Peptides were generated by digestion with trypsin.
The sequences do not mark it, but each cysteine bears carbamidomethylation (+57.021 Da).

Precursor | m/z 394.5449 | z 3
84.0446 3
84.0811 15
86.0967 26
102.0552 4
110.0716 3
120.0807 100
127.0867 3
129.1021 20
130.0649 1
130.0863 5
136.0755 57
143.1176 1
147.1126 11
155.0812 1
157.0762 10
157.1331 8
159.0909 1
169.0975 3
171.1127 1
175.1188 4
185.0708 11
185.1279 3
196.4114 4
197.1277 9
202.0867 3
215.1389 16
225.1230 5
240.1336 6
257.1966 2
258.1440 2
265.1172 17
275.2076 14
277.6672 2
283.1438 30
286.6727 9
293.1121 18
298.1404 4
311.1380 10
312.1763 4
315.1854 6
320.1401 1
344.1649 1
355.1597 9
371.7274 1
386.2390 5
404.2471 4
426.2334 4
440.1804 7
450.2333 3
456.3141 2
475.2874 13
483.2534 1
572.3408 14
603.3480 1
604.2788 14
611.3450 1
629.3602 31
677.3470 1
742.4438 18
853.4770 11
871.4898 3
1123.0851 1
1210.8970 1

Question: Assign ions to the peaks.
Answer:
147.1126 → y1 +K
275.2076 → y2 +K
404.2471 → y3 +E
475.2874 → y4 +A
572.3408 → y5 +P
286.6727 → y5++
629.3602 → y6 +G
315.1854 → y6++
742.4438 → y7 +L
371.7274 → y7++
871.4898 → y8 +E
311.1380 → b2 +FY
440.1804 → b3 +E
129.1021 → y1-H2O
130.0863 → y1-NH3
257.1966 → y2-H2O
386.2390 → y3-H2O
277.6672 → y5-H2O++
611.3450 → y6-H2O
853.4770 → y8-H2O
283.1438 → a2
127.0867 → internal GP-CO
143.1176 → internal LG-CO
155.0812 → internal GP
169.0975 → internal PA
171.1127 → internal LG
240.1336 → internal EK-H2O
258.1440 → internal EK
265.1172 → internal YE-CO
293.1121 → internal YE
298.1404 → internal PAE
355.1597 → internal GPAE
426.2334 → internal PAEK
84.0446 → immonium E-H2O
84.0811 → immonium K-NH3
86.0967 → immonium L/I
102.0552 → immonium E
120.0807 → immonium F
136.0755 → immonium Y

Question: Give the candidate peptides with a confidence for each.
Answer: FYELGPAEKK
Certainty: 99%

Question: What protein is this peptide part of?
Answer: dihydroorotase (SMACR_05564, A0A8S8ZXF4), residues 312 to 321.